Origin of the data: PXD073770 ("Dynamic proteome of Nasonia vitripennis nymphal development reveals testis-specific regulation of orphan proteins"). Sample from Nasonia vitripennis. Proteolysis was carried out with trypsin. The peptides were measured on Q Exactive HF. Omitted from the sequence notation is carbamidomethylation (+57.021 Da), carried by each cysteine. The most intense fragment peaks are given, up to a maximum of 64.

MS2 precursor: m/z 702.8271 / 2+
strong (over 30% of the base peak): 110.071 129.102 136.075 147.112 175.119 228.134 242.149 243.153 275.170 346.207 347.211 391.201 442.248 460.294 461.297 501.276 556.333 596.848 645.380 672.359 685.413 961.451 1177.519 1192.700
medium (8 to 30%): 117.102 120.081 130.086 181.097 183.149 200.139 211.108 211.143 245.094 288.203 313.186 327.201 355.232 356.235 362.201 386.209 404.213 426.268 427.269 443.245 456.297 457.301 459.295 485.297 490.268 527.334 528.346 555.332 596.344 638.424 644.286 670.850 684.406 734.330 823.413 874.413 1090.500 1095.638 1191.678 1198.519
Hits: {"VQSESSDGFGHVR": 0.99}
PTMs: none
Formula: C58H89N19O22
Calculated mass: 1403.6430 Da
Error: -2.4 ppm
Bonds covered: 6 of 12
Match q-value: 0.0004
Source protein: Uncharacterized protein (100122779, A0A7M6UG29)
Residues: 60-72
Species: Nasonia vitripennis
Precursor neutral mass: 1403.640 Da
Residues whose order the peaks leave open: V1-Q2, S6-D7, G8-V12
Peak assignments:
mz,ion
110.071,imm(H)
120.081,imm(F)
175.119,y1
200.139,a2
211.108,b2-NH3
228.134,b2
644.286,y12-H2O++
672.359,y6
874.413,y8
961.451,y9
1090.500,y10
1177.519,y11